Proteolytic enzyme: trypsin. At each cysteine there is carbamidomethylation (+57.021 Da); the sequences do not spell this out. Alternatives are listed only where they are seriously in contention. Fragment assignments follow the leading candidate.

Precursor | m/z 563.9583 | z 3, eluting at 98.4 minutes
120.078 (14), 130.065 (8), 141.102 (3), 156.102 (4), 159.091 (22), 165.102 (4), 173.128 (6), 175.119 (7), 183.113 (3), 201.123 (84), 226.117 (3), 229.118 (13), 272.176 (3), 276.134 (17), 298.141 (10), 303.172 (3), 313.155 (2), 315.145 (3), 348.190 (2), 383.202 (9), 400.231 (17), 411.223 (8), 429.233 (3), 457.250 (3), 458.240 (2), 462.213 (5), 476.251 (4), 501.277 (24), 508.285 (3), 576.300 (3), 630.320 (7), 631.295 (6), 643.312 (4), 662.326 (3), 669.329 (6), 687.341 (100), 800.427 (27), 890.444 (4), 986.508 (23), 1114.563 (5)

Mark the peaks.
175.119: y(1) +R; 400.231: y(3) +PQ; 501.277: y(4) +T; 630.320: y(5) +E; 687.341: y(6) +G; 800.427: y(7) +L; 986.508: y(8) +W; 1114.563: y(9) +Q; 229.118: b(2) +DI; 429.233: b(4) +SL; 576.300: b(5) +F; 890.444: b(7) +QW; 383.202: y(3)-NH3; 669.329: y(6)-H2O; 298.141: b(3)-H2O; 411.223: b(4)-H2O; 201.123: a(2); 226.117: int PQ; 276.134: int FQ; 315.145: int QW; 348.190: int SLF; 462.213: int FQW; 476.251: int SLFQ; 159.091: immonium W

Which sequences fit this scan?
DISLFQWLGETPQR, probability 99%

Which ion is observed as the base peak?
m/z 687.341: y(6), the last 6 residues (GETPQR), charge 1+.